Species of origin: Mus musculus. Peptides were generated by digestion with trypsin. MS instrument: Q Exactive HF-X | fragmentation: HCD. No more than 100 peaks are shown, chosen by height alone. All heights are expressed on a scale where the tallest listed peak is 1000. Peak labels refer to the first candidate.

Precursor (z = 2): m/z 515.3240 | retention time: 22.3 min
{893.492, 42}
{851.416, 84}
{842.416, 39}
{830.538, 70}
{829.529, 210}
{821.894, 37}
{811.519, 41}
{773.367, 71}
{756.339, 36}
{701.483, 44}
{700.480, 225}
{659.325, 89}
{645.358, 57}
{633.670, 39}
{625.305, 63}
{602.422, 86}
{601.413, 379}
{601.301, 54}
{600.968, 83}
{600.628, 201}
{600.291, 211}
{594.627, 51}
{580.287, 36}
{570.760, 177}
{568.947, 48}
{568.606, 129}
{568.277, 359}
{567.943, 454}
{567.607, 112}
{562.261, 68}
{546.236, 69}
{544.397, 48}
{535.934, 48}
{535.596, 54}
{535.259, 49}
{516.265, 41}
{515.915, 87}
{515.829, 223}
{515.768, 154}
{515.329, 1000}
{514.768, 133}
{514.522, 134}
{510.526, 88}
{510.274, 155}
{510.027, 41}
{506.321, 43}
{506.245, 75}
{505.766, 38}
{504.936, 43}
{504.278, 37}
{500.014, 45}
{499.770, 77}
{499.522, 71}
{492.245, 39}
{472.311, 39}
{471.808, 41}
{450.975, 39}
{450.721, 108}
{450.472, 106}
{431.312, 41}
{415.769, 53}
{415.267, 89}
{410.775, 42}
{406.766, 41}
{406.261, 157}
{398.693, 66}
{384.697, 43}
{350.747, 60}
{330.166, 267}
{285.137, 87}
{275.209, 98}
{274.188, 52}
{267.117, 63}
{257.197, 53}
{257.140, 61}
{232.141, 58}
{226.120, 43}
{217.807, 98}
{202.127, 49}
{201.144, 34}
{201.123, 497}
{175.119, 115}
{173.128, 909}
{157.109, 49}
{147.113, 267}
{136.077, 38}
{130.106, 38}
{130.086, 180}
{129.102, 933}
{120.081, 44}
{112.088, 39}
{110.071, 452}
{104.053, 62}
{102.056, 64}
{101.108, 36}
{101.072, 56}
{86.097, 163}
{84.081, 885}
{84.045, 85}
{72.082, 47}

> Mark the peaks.
72.08 immonium V
84.05 immonium E-H2O
84.08 immonium K-NH3
86.10 immonium L/I
101.11 immonium K
102.06 immonium E
112.09 immonium R-NH3
129.10 y1-H2O
130.09 y1-NH3
130.11 y1-H2O 13C
147.11 y1
173.13 a2
201.12 b2
202.13 b2 13C
257.20 y2-H2O
275.21 y2
330.17 b3
350.75 y6++
406.26 y7-H2O++
406.77 y7-H2O++ 13C
415.27 y7++
415.77 y7++ 13C
431.31 y3
471.81 y8++
472.31 y8++ 13C
506.32 precursor-H2O++
544.40 y4
601.41 y5
602.42 y5 13C
700.48 y6
701.48 y6 13C
811.52 y7-H2O
829.53 y7
830.54 y7 13C

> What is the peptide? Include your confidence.
SLEVGIRKK 99%

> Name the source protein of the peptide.
Leydig cell tumor 10 kDa protein homolog (D8Ertd738e, Q8R1F0), residues 49 to 57.

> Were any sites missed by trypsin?
The sequence shows 2: after R7 and K8.